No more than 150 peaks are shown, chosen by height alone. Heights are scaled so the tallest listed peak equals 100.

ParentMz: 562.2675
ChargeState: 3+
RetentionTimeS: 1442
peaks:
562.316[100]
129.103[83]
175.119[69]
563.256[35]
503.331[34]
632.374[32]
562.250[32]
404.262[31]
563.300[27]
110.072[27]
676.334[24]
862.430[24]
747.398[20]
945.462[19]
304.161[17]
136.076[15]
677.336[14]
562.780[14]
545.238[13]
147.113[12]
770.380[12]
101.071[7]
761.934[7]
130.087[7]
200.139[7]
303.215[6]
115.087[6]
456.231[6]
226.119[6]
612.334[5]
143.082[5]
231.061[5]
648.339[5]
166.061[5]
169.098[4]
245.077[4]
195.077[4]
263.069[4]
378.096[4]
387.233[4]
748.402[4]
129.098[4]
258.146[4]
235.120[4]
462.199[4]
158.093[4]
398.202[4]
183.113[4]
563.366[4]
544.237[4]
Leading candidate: KGM[+15.9949]ETIM[+15.9949]DDEVTKR
Confidence in the match: 0.99
Calculated monoisotopic mass: 1683.7808 Da
Precursor error: -0.1 ppm
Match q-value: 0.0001
From protein: Glycerol-3-phosphate acyltransferase 4 (GPAT4, Q86UL3)
Position in protein: 121-134
Stretches of unproven order: K1-E4, T5-I6
Fragment ions: 158.093 y1-NH3, 169.098 b2-NH3, 175.119 y1, 231.061 int(DD), 245.077 int(DE), 263.069 int(M[+15.9949]D), 303.215 y2, 378.096 int(M[+15.9949]DD), 387.233 y3-NH3, 398.202 b4-CH4SO, 404.262 y3, 462.199 b4, 503.331 y4, 545.238 b5-H2O, 612.334 b6-CH4SO, 632.374 y5, 648.339 a6, 676.334 b6, 677.336 b6+i, 747.398 y6, 748.402 y6+i, 862.430 y7, 945.462 y8-CH4SO

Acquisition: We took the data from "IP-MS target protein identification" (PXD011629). Sample conditions: material: SDS-PAGE gel band of immunoprecipitate; treatment: immunoprecipitation with monoclonal antibody; extract: antibody pull-down, in-gel digest. Protein digestion was performed with trypsin. Fragmentation mode: HCD.